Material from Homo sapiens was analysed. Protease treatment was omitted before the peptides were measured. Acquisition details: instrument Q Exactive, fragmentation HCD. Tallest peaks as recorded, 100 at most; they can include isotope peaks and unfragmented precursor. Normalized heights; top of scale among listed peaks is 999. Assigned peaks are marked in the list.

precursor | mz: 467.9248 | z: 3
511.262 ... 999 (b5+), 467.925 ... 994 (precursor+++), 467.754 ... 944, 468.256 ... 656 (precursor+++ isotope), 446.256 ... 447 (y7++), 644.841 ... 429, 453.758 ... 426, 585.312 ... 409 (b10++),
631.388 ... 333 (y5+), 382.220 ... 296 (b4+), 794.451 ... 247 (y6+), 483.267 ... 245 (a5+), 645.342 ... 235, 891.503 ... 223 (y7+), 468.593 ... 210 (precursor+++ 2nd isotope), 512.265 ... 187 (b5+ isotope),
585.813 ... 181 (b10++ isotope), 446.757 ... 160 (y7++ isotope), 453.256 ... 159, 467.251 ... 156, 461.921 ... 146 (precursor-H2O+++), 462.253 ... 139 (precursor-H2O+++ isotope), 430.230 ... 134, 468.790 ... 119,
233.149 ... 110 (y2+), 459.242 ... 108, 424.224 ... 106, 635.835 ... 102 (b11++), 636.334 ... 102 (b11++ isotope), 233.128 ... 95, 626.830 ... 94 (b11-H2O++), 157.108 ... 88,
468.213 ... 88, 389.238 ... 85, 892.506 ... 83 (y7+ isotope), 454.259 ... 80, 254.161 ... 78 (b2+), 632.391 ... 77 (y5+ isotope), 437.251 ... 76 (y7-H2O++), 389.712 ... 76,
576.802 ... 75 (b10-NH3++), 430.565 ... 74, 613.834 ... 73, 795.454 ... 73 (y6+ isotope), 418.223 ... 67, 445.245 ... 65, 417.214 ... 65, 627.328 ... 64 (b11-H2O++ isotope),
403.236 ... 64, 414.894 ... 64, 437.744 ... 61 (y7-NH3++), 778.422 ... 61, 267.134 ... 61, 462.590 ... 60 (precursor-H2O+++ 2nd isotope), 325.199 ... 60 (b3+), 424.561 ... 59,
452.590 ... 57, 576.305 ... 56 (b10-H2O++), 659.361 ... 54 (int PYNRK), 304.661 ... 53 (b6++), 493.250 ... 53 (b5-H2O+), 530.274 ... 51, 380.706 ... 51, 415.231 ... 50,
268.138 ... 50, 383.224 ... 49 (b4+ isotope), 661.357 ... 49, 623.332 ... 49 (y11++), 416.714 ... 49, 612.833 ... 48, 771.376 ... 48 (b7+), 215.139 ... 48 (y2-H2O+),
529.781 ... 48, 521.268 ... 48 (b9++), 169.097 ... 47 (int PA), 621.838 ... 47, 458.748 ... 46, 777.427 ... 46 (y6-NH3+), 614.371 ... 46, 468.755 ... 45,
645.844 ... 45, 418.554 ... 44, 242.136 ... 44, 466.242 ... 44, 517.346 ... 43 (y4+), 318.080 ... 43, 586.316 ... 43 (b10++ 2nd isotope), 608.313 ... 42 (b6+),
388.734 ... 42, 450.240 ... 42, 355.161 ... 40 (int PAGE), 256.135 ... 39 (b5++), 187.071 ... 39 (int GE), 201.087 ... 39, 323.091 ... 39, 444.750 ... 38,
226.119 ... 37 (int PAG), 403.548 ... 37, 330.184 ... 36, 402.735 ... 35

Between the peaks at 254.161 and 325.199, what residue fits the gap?
The gap amounts to 71.038; the matching residue is alanine (A) at residue mass 71.037.

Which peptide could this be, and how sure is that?
RPAGEPYNRKTL (0.99)

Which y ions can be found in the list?
y2, y4, y5, y6, y7 and y11.